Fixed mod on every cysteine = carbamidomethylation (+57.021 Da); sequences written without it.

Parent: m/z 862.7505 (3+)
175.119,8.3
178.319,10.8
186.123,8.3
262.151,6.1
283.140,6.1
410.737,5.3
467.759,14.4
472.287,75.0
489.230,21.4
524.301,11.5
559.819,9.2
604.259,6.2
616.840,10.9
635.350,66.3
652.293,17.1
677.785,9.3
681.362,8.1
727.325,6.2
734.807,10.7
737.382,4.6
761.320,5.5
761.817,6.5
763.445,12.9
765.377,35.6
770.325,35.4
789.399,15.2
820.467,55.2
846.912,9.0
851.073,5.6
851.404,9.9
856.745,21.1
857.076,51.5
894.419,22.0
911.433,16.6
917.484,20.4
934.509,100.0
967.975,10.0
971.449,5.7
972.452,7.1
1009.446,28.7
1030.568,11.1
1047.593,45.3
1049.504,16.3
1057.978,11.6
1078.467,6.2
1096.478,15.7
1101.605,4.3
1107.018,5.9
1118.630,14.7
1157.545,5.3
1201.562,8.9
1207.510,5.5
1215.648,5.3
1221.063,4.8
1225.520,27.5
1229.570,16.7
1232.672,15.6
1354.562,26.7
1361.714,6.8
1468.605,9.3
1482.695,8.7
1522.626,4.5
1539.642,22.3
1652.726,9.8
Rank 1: KGSTDYIEDSEENALNGKYPLSR (confidence 99%)
Modified residues: none | Elemental formula: C110H172N30O42 | Calculated mass: 2585.2245 Da | Matched intensity: 94% | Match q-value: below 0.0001 | Neutral mass: 2585.230 Da | Residues the ladder does not order: P20-L21
Ion assignments:
m/z 175.119: y1+
m/z 186.123: b2+
m/z 262.151: y2+
m/z 410.737: y7++
m/z 467.759: y8++
m/z 472.287: y4+
m/z 489.230: b5+
m/z 524.301: y9++
m/z 559.819: y10++
m/z 604.259: b11-H2O++
m/z 616.840: y11++
m/z 635.350: y5+
m/z 652.293: b6+
m/z 677.785: b12++
m/z 681.362: y12++
m/z 734.807: b13++
m/z 737.382: a7+
m/z 761.320: b14-H2O++
m/z 761.817: b14-NH3++
m/z 763.445: y6+
m/z 765.377: b7+
m/z 770.325: b14++
m/z 789.399: y14++
m/z 820.467: y7+
m/z 846.912: y15++
m/z 856.745: p-H2O+++
m/z 857.076: p-NH3+++
m/z 894.419: b8+
m/z 911.433: y16++
m/z 917.484: y8-NH3+
m/z 934.509: y8+
m/z 967.975: y17++
m/z 1009.446: b9+
m/z 1030.568: y9-NH3+
m/z 1047.593: y9+
m/z 1049.504: y18++
m/z 1057.978: b19++
m/z 1078.467: b10-H2O+
m/z 1096.478: b10+
m/z 1101.605: y10-NH3+
m/z 1107.018: y19++
m/z 1118.630: y10+
m/z 1157.545: y20++
m/z 1207.510: b11-H2O+
m/z 1215.648: y11-NH3+
m/z 1221.063: y22-NH3++
m/z 1225.520: b11+
m/z 1229.570: y22++
m/z 1232.672: y11+
m/z 1354.562: b12+
m/z 1361.714: y12+
m/z 1468.605: b13+
m/z 1522.626: b14-NH3+
m/z 1539.642: b14+
m/z 1652.726: b15+

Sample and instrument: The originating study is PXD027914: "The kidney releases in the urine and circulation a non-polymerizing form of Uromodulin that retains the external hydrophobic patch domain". The proteins underwent trypsin digestion. The technique used to fragment the peptides was HCD.